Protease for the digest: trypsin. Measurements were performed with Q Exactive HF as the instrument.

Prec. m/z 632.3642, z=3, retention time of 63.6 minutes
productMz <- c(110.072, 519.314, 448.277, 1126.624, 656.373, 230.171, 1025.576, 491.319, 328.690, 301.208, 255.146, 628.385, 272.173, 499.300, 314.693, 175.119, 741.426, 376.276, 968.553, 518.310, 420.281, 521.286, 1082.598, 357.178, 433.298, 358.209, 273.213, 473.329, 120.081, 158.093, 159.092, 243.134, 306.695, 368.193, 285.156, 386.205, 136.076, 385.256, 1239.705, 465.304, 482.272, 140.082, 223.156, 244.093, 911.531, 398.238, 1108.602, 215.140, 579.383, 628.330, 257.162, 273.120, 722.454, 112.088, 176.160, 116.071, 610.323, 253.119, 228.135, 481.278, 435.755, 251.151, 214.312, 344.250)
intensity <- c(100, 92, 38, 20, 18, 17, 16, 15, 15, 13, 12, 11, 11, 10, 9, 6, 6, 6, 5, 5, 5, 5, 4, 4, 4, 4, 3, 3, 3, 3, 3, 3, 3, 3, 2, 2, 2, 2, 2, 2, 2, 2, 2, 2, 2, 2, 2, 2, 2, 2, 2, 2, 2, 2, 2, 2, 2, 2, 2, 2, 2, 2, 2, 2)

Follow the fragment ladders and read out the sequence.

Precursor m/z = 632.3642, charge = 3+, neutral mass = 1894.071 Da.

y ladder as read from the C-terminus, with water plus a proton (19.018) as the base:
y1 175.119: +156.101 = R
y2 272.173: +97.054 = P
y3 385.256: +113.083 = L/I
y4 499.300: +114.044 = N
y6 741.426: +242.126 = a gap (could be E + L/I, in either order)
y8 911.531: +170.105 = a gap (could be A + V, or G + L/I, in either order)
y9 968.553: +57.022 = G
y10 1025.576: +57.023 = G
y11 1126.624: +101.048 = T
y12 1239.705: +113.081 = L/I
MH+ minus the last y ion: 655.37 = an unassigned stretch

b ladder from the N-terminus, baseline proton = 1.007:
b1 301.208: +300.201 = A with the terminal +229.16
b2 448.277: +147.069 = F
b3 519.314: +71.037 = A
b4 656.373: +137.059 = H

These singly charged ions give only part of the sequence: [TMT6plex]-AFAHLTGG[170.105][242.126]NLPR. Each L may be isoleucine.

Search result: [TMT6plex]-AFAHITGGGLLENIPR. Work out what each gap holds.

Gap 170.105 -> GL (170.106)
Gap 242.126 -> LE (242.127)
Total: 1894.063 Da calculated, 1894.071 Da from the precursor.

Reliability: 0.99
Ions assigned:
110.072,immonium H
519.314,b3
448.277,b2
1126.624,y11
656.373,b4
230.171,tag ion
1025.576,y10
491.319,a3
328.690,b4^2+
301.208,b1
255.146,y2-NH3
272.173,y2
499.300,y4
175.119,y1
741.426,y6
968.553,y9
420.281,a2
521.286,b9^2+
357.178,LEN internal
273.213,a1
120.081,immonium F
158.093,y1-NH3
243.134,LE internal
285.156,GGGL internal
385.256,y3
1239.705,y12
482.272,y4-NH3
223.156,HI-CO internal
244.093,EN internal
911.531,y8
215.140,IT internal
273.120,TGGG internal
112.088,immonium R-NH3
228.135,NI internal
435.755,b6^2+
251.151,HI internal